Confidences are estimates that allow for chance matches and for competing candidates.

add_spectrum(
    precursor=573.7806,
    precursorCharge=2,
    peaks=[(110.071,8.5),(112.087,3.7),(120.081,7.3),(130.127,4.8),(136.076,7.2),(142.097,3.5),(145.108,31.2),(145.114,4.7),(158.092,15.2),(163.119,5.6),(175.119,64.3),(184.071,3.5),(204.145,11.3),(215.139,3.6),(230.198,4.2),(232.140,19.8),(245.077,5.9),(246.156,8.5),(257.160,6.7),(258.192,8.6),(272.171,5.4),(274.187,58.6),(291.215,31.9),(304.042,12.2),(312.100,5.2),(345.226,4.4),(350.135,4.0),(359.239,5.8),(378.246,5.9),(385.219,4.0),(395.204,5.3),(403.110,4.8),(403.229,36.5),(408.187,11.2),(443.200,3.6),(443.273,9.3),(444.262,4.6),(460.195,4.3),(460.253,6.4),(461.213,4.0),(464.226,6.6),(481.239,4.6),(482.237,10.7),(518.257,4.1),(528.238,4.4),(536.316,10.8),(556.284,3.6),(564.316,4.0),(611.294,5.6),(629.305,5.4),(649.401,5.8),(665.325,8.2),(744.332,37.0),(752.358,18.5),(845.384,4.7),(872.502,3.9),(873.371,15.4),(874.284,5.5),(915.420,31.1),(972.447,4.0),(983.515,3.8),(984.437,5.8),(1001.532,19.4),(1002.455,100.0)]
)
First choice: (+144.10)-SYSFDEVR - near certain, 99%
Formula: C48[13C]3H75N12[15N]O17
Monoisotopic mass: 1145.5475 Da
Bonds covered: 7 of 7
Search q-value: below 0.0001
Source protein: Nicotinamide phosphoribosyltransferase (Nampt, Q99KQ4)
Residues: 470-477
Taxon: Mus musculus
Order taken from the database: none
Fragment ions: {"112.087": "immonium R-NH3", "120.081": "immonium F", "136.076": "immonium Y", "145.108": "cleaved tag", "158.092": "y1-NH3", "175.119": "y1", "204.145": "a1", "232.140": "b1", "245.077": "int. DE", "257.160": "y2-NH3", "274.187": "y2", "350.135": "int. SFD", "385.219": "y3-H2O", "395.204": "b2", "403.229": "y3", "464.226": "b3-H2O", "482.237": "b3", "518.257": "y4", "611.294": "b4-H2O", "629.305": "b4", "665.325": "y5", "744.332": "b5", "752.358": "y6", "845.384": "a6", "873.371": "b6", "915.420": "y7", "972.447": "b7"}

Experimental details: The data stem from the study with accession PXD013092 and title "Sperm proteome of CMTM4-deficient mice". This sample is of Mus musculus origin. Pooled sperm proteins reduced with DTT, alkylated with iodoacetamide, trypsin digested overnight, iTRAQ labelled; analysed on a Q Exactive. Proteolytic enzyme: trypsin. Recorded on Q Exactive.